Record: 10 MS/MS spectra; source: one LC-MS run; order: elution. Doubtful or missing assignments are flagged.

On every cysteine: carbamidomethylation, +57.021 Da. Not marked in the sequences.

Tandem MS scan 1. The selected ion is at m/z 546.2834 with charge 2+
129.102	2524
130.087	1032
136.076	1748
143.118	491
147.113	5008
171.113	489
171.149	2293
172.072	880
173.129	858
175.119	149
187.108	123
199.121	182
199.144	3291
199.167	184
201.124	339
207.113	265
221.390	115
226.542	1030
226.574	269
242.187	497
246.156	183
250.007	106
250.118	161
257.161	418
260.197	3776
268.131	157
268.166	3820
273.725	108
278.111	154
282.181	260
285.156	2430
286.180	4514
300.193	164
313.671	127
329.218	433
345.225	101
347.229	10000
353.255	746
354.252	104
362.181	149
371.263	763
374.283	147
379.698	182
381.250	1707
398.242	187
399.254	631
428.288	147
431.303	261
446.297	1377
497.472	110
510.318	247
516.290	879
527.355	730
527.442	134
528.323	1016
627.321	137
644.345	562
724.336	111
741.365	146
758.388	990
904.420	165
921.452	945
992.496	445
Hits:
- VAYNQGNVAR | 0.90
Peak labels:
m/z 175.12: y1
m/z 246.16: y2
m/z 345.23: y3
m/z 516.29: y5
m/z 644.35: y6
m/z 758.39: y7
m/z 379.70: y7^2
m/z 921.45: y8
m/z 992.50: y9
m/z 171.11: b2
m/z 627.32: y6-NH3
m/z 741.37: y7-NH3
m/z 904.42: y8-NH3
m/z 143.12: a2
m/z 136.08: imm. Y

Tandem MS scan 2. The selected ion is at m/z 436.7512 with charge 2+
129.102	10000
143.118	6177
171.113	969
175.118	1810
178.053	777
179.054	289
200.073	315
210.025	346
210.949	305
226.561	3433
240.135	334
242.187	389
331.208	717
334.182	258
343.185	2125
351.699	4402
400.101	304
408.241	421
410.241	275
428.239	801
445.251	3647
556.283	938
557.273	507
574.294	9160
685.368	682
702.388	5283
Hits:
- GLKENGVR | 0.99
Peak labels:
m/z 175.12: y1
m/z 331.21: y3
m/z 445.25: y4
m/z 574.29: y5
m/z 702.39: y6
m/z 351.70: y6^2
m/z 408.24: y7^2
m/z 171.11: b2
m/z 556.28: y5-H2O
m/z 685.37: y6-NH3
m/z 343.19: y6-NH3^2
m/z 410.24: b4-H2O
m/z 143.12: a2
m/z 428.24: prec-NH3^2
m/z 242.19: int. LK

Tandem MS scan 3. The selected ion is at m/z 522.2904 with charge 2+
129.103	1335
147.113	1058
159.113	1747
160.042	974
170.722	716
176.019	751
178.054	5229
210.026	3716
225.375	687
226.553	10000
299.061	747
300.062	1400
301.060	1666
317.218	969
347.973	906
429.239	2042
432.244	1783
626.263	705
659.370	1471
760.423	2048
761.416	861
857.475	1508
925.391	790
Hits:
- VSPTNLN(+0.98)GIK | 0.98
Peak labels:
m/z 147.11: y1
m/z 317.22: y3
m/z 432.24: y4
m/z 659.37: y6
m/z 760.42: y7
m/z 857.48: y8
m/z 429.24: y8^2
m/z 129.10: y1-H2O
m/z 159.11: a2

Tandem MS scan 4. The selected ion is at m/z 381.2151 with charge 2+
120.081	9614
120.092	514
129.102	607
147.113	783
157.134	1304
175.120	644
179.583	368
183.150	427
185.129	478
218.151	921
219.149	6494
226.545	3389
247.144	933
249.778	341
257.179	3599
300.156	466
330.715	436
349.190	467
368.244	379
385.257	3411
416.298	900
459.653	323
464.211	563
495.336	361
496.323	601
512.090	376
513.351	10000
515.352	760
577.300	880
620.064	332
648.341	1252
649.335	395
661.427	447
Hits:
- LAIDMAK | 0.90
Peak labels:
m/z 147.11: y1
m/z 218.15: y2
m/z 349.19: y3
m/z 464.21: y4
m/z 577.30: y5
m/z 648.34: y6
m/z 185.13: b2
m/z 129.10: y1-H2O
m/z 157.13: a2

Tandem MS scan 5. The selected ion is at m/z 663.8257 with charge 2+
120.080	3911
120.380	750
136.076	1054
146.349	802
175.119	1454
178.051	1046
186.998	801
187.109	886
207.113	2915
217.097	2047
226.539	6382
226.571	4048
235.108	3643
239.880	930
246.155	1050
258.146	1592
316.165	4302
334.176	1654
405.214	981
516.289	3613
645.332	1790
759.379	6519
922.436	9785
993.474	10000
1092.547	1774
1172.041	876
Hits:
- FSVAYNQ(+0.98)GNVAR | 0.98
Peak labels:
m/z 175.12: y1
m/z 246.16: y2
m/z 516.29: y5
m/z 645.33: y6
m/z 759.38: y7
m/z 922.44: y8
m/z 993.47: y9
m/z 1092.55: y10
m/z 235.11: b2
m/z 334.18: b3
m/z 405.21: b4
m/z 217.10: b2-H2O
m/z 316.17: b3-H2O
m/z 207.11: a2
m/z 187.11: int. SV
m/z 258.15: int. SVA
m/z 120.08: imm. F
m/z 136.08: imm. Y

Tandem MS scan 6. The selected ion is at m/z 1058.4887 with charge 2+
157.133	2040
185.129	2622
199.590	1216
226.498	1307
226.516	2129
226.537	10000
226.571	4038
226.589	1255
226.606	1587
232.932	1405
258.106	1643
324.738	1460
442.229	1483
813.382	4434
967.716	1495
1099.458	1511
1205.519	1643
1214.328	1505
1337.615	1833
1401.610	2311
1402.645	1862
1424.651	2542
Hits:
- AIEQWSPVSM(+15.99)ASPYYNEK | 0.90
Peak labels:
m/z 813.38: y6
m/z 1205.52: y10
m/z 185.13: b2
m/z 442.23: b4
m/z 157.13: a2

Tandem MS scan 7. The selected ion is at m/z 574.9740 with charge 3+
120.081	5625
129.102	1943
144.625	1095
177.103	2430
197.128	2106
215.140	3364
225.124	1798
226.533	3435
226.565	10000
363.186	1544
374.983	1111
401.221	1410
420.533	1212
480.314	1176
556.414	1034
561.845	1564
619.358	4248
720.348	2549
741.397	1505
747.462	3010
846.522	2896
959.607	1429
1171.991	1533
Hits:
- ELGADDYIVKPFSIR | 0.90
Peak labels:
m/z 619.36: y5
m/z 747.46: y6
m/z 846.52: y7
m/z 959.61: y8
m/z 480.31: y8^2
m/z 561.85: y9^2
m/z 225.12: b2-H2O
m/z 215.14: a2
m/z 120.08: imm. F

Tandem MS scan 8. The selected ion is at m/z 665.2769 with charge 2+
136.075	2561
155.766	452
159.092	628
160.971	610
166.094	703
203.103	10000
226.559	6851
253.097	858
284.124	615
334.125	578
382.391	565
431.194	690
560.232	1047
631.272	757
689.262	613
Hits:
- WM(+15.99)PGEFEAYPS | 0.45
- none of these | 0.55
Peak labels:
m/z 203.10: y2
m/z 334.13: b2
m/z 284.12: int. PGE
m/z 431.19: int. PGEF
m/z 560.23: int. PGEFE
m/z 631.27: int. PGEFEA
m/z 136.08: imm. Y
m/z 159.09: imm. W

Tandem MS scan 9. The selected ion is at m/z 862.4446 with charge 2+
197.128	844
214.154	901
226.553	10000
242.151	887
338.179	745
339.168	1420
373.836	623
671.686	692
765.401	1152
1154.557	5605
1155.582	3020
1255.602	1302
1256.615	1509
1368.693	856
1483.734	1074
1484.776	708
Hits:
- QLNITPYEYWLQR | 0.90
Peak labels:
m/z 765.40: y5
m/z 1154.56: y8
m/z 1255.60: y9
m/z 1368.69: y10
m/z 242.15: b2
m/z 338.18: b3-H2O
m/z 339.17: b3-NH3
m/z 214.15: a2
m/z 1256.62: y9 M+1

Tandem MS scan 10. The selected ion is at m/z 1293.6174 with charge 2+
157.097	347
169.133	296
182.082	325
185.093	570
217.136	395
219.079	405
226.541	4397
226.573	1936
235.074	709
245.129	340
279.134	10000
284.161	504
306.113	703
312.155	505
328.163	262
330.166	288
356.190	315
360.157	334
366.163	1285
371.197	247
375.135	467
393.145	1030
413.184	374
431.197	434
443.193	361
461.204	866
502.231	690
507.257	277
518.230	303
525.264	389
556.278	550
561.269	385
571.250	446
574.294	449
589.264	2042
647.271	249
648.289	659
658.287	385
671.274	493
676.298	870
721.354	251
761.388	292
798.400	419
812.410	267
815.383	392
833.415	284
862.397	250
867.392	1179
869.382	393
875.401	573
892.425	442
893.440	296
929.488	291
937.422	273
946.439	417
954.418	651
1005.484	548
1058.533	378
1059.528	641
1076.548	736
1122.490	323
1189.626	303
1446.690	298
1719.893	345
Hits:
- MIDTLFNGLAIEQWSPVSM(+15.99)ASPY | 0.99
Peak labels:
m/z 182.08: y1
m/z 279.13: y2
m/z 366.16: y3
m/z 671.27: y6
m/z 867.39: y8
m/z 954.42: y9
m/z 245.13: b2
m/z 360.16: b3
m/z 461.20: b4
m/z 574.29: b5
m/z 721.35: b6
m/z 892.43: b8
m/z 1076.55: b10
m/z 1189.63: b11
m/z 1122.49: y10-H2O
m/z 1446.69: y13-CH4SO
m/z 443.19: b4-H2O
m/z 556.28: b5-H2O
m/z 875.40: b8-NH3
m/z 1058.53: b10-H2O
m/z 1059.53: b10-NH3
m/z 217.14: a2
m/z 157.10: int. SP-CO
m/z 185.09: int. SP
m/z 219.08: int. M(+15.99)A
m/z 235.07: int. SM(+15.99)
m/z 284.16: int. SPV
m/z 306.11: int. SM(+15.99)A
m/z 312.16: int. IDT-H2O
m/z 330.17: int. IDT
m/z 356.19: int. NGLA
m/z 393.15: int. SM(+15.99)AS
m/z 431.20: int. PVSM(+15.99)
m/z 502.23: int. PVSM(+15.99)A
m/z 589.26: int. PVSM(+15.99)AS

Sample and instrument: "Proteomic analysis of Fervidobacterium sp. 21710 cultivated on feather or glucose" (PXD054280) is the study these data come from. Proteins extracted by bead-beating, short SDS-PAGE migration, single band excised, cysteines alkylated, trypsin digestion; peptides analysed on Orbitrap Exploris 480 in data-dependent mode; spectral counting. Experimental condition: organism: Fervidobacterium sp; strain: DSM 21710; genome: CP126500. Digest: trypsin. MS/MS acquired on Orbitrap Exploris 480.